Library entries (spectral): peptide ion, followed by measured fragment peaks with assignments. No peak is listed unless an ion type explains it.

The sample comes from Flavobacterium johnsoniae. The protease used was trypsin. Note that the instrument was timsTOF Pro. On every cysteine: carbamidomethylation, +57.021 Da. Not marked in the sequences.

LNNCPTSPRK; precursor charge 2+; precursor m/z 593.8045
342.1759 : 7 b3; 400.2672 : 10 y3; 480.2446 : 12 y8^2;
485.1790 : 17 b4-NH3; 520.7420 : 12 b9^2; 585.2884 : 53 prec-NH3^2;
685.3947 : 100 y6; 845.4250 : 8 y7; 942.4539 : 21 y8-NH3;
1073.5170 : 8 y9
Chance of being right: 99%

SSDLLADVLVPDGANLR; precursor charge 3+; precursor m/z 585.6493
272.0883 : 4 b3-H2O; 286.1375 : 4 int(ADV); 290.0967 : 3 b3;
328.1868 : 13 int(DVL); 341.1484 : 2 int(PDGA); 371.6941 : 9 y7^2;
473.2810 : 4 y4; 498.2562 : 6 b5-H2O; 516.2669 : 8 b5;
530.3046 : 23 y5; 628.2988 : 4 y6-NH3; 645.3329 : 21 y6;
702.3345 : 9 b7; 742.3851 : 100 y7; 783.3808 : 21 b8-H2O;
801.3973 : 22 b8; 841.4606 : 4 y8; 896.4752 : 5 b9-H2O;
914.4855 : 3 b9; 954.5361 : 16 y9
Chance of being right: 99%